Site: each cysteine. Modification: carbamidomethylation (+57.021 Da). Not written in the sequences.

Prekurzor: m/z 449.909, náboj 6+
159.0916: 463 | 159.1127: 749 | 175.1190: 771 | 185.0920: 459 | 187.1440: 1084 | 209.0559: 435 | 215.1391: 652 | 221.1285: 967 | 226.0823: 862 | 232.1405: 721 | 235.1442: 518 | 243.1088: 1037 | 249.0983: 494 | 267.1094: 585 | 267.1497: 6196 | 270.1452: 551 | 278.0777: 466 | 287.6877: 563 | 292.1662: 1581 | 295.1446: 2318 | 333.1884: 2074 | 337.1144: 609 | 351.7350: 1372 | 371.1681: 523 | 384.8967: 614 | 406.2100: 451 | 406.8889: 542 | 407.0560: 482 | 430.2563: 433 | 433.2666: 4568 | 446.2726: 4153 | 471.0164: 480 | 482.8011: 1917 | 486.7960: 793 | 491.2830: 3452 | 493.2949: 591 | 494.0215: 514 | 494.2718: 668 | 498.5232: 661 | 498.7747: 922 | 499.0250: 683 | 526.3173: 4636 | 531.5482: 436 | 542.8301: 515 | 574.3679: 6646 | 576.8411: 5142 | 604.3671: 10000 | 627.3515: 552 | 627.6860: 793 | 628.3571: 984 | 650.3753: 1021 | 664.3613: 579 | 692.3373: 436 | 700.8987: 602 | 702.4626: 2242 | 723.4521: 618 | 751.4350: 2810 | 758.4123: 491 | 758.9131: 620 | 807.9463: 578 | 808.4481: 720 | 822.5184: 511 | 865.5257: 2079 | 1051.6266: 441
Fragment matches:
- 175.1190: y1 +R
- 232.1405: y2 +G
- 333.1884: y3 +T
- 446.2726: y4 +L
- 574.3679: y5 +K
- 287.6877: y5²⁺
- 702.4626: y6 +K
- 351.7350: y6²⁺
- 865.5257: y7 +Y
- 433.2666: y7²⁺
- 482.8011: y8²⁺ +V
- 1051.6266: y9 +S
- 526.3173: y9²⁺
- 576.8411: y10²⁺ +T
- 384.8967: y10³⁺
- 650.3753: y11²⁺ +F
- 700.8987: y12²⁺ +T
- 758.4123: y13²⁺ +D
- 807.9463: y14²⁺ +V
- 627.3515: y16³⁺ +HK
- 243.1088: b2 +NQ
- 371.1681: b3 +Q
- 226.0823: b2-NH3
- 187.1440: internal TI-CO
- 215.1391: internal TI
- 249.0983: internal EH-H2O
- 267.1094: internal EH
- 292.1662: internal YK
- 494.2718: internal EHKV
- 627.6860: y16³⁺ M+1
- 758.9131: y13²⁺ M+1
- 808.4481: y14²⁺ M+1
Leading candidate: NQQTTIEHKVDTFTSVYKKLTGR
Match probability: 99%
Modifications: none
Chemical formula: C118H192N34O38
Monoisotopic mass: 2693.4137 Da
Matched intensity: 56%
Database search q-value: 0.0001
Protein match: Small ribosomal subunit protein eS7 (RpS7, Q9VA91)
Species: Drosophila melanogaster
Order taken from the database: N1-Q2, T4-E7, H8-K9

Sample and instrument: The sample is from Drosophila melanogaster. Sample details: material: ovary; genotype: transgenic Zucchini-TurboID; treatment: bait: Zucchini-TurboID; extract: streptavidin-enriched biotinylated peptides. Digestion of the proteins employed trypsin. Spectra from Orbitrap Eclipse, fragmentation method HCD.